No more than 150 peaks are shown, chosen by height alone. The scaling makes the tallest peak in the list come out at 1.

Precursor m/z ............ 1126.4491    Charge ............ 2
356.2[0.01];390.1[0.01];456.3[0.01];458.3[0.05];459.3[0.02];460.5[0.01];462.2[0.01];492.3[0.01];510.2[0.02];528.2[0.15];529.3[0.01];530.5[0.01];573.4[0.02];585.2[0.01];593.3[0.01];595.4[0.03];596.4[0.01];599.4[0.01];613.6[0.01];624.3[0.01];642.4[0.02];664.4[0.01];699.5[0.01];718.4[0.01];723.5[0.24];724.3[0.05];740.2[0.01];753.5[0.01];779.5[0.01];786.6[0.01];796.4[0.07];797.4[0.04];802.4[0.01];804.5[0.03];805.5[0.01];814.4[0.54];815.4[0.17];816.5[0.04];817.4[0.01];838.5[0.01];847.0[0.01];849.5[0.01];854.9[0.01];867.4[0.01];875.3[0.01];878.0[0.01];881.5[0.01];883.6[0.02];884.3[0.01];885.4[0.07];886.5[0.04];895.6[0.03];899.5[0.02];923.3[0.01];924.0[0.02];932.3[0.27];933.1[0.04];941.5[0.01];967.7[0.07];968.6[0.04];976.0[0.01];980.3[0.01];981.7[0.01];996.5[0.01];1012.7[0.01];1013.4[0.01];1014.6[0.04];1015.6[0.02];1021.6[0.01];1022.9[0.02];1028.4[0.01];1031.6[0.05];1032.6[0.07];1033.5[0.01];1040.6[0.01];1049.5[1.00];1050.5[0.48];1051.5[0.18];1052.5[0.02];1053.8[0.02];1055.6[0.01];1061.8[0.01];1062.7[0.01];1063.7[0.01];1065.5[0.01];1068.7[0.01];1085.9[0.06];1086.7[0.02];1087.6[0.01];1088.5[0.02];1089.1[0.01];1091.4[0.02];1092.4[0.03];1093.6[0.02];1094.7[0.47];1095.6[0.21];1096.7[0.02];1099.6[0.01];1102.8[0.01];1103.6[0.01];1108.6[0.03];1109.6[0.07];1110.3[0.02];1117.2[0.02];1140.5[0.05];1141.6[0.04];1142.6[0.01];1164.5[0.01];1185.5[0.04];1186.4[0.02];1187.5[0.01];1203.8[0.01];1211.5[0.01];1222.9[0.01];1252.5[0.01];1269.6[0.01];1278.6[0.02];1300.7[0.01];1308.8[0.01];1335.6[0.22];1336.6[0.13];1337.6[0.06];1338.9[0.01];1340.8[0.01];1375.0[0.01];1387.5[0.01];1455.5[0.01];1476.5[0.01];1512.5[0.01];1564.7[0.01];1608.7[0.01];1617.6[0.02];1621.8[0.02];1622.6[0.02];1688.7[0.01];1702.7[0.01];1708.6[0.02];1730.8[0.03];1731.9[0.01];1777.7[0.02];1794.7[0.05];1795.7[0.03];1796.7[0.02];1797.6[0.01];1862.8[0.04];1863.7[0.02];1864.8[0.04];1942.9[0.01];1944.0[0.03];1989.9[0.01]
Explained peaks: y4 (458.3) | y5 (595.4) | y5 13C (596.4) | y7 (723.5) | y7 13C (724.3) | y9 (895.6) | b10-H2O (899.5) | y22^2+ (932.3) | y23^2+ (967.7) | y11 (1049.5) | y11 13C (1050.5) | b13 (1088.5) | b14-H2O (1185.5) | b14-H2O 13C (1186.4) | y15 (1335.6) | y15 13C (1336.6) | b21-NH3 (1777.7) | b21 (1794.7) | b21 13C (1795.7) | y22 (1862.8)
Best match: [+42.0106]-M[+15.9949]EAPGSGGGDGGGDPGGDGAHPDAR - confident
Modifications: acetylation on the N-terminus and oxidation on M1; Molecular formula: C87H130N30O39S; Calculated mass: 2250.8832 Da; Precursor mass error: +0.2 ppm; Explained intensity: 42%; Precursor neutral mass: 2250.884 Da; Stretches of unproven order: M1-E2, P4-D10, P15-G16, G17-D18, G19-A20, P22-R25

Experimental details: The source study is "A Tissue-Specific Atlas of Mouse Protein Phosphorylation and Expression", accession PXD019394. The sample was sourced from Mus musculus. Sample conditions: run type: fraction series; material: brain; extract: whole proteome, in-gel tryptic digest; fraction: 3. The proteins had been digested by trypsin. Peptides were fragmented with CID and the spectra were recorded on LTQ Orbitrap. Fragment tolerance: 0.5 m/z.